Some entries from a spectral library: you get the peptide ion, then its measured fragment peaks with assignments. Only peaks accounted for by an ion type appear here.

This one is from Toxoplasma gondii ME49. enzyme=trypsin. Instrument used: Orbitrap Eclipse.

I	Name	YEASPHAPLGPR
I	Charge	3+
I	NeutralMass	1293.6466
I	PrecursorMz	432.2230
# m/z (Th),rel_int,ion
102.054,3.5,imm. E
110.070,15.9,imm. H
136.075,100.0,imm. Y
175.118,14.9,y1+
181.108,3.6,internal HA-CO
207.124,7.2,internal PH-CO
209.102,8.0,internal HA
235.118,24.1,internal PH
255.149,4.5,y2-NH3+
265.118,27.4,a2+
272.171,9.0,y2+
293.113,9.4,b2+
306.157,4.7,internal PHA
312.167,7.2,y3-NH3+
329.193,8.3,y3+
343.151,3.8,b6++
374.217,25.0,y7++
393.190,5.4,internal ASPH
422.744,28.1,y8++
442.277,9.9,y4+
501.775,3.6,y10++
522.304,4.5,y5-NH3+
539.331,78.3,y5+
557.294,7.6,y11-H2O++
573.317,10.3,internal PHAPLG
610.367,56.5,y6+
747.427,24.1,y7+
844.477,15.0,y8+
Confidence: 99%

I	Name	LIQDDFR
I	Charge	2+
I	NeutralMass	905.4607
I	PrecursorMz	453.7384
# m/z (Th),rel_int,ion
84.044,6.1,imm. Q-NH3
86.096,100.0,imm. L/I
101.071,3.8,imm. Q
120.081,9.6,imm. F
175.119,13.1,y1+
199.180,34.6,a2+
227.176,3.9,b2+
322.188,41.1,y2+
331.650,2.7,y5-H2O++
437.215,9.6,y3+
552.241,10.2,y4+
662.291,8.6,y5-H2O+
663.275,11.1,y5-NH3+
680.300,50.2,y5+
Confidence: 98%

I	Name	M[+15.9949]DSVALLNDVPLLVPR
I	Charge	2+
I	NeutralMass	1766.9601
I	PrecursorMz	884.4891
# m/z (Th),rel_int,ion
175.119,26.4,y1+
258.144,11.7,internal SVA
263.070,80.4,b2+
272.172,98.3,y2+
332.091,26.8,b3-H2O+
350.103,44.7,b3+
371.240,43.6,y3+
431.162,29.9,b4-H2O+
449.171,22.6,b4+
484.320,13.8,y4+
502.198,14.1,b5-H2O+
520.210,26.5,b5+
633.292,32.3,b6+
694.463,100.0,y6+
793.534,65.9,y7+
908.555,32.5,y8+
909.556,36.4,y8+ isotope
1022.603,88.9,y9+
1135.688,86.5,y10+
1248.758,61.4,y11+
1319.800,49.3,y12+
Confidence: 99%

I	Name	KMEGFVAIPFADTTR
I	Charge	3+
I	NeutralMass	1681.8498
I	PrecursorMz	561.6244
# m/z (Th),rel_int,ion
120.080,6.0,imm. F
175.119,6.9,y1+
217.133,16.1,internal PF-CO
245.128,7.4,internal PF
377.214,16.2,y3+
404.203,40.7,y7++
492.240,5.9,y4+
563.278,30.7,y5+
593.274,9.6,b5+
692.343,19.3,b6+
710.348,29.6,y6+
735.382,7.7,a7+
763.381,55.3,b7+
807.399,100.0,y7+
876.465,13.9,b8+
Confidence: 99%